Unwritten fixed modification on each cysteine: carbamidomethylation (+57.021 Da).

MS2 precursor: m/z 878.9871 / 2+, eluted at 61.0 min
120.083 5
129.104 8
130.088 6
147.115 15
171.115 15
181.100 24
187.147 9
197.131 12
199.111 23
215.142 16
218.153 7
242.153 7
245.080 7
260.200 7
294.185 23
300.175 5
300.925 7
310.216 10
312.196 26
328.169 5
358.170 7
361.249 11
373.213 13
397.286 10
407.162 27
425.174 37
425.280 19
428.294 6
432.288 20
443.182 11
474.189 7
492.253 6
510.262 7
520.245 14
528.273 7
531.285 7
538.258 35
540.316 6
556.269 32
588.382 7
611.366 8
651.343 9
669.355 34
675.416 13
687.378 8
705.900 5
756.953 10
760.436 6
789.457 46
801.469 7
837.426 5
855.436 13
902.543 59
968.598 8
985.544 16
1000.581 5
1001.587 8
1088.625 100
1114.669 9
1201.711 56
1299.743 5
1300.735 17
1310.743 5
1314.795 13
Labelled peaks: 129.104 y1-18 | 130.088 y1-17 | 147.115 y1 | 171.115 int(VA) | 181.100 int(PT-18) | 187.147 int(TL-28) | 197.131 int(TL-18) | 199.111 int(PT) | 215.142 int(TL) | 245.080 b2 | 260.200 y2 | 294.185 int(PTL-18) | 300.175 int(LW) | 312.196 int(PTL) | 361.249 y3 | 425.174 b4-18 | 425.280 int(PTLL) | 432.288 y4 | 443.182 b4 | 528.273 a5 | 538.258 b5-18 | 556.269 b5 | 588.382 y6 | 611.366 int(PTLLW) | 651.343 b6-18 | 669.355 b6 | 675.416 y7 | 756.953 y14^2 | 789.457 y8 | 837.426 b7-18 | 855.436 b7 | 902.543 y9 | 1088.625 y10 | 1201.711 y11 | 1314.795 y12
Proposed peptide: EDPTLLWINSGVATLK
Certainty: 99%
Next best: none
Modifications: none
Molecular formula: C80H129N19O25
Calculated mass: 1755.9407 Da
Mass error: +10.8 ppm
Measured neutral mass: 1755.960 Da

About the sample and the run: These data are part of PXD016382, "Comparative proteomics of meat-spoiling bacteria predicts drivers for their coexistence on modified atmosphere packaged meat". Sample conditions: material: bacterial cells; medium: meat simulation medium; time: exponential growth phase. Proteolysis: trypsin. Instrument: Q Exactive HF-X (fragmentation by HCD).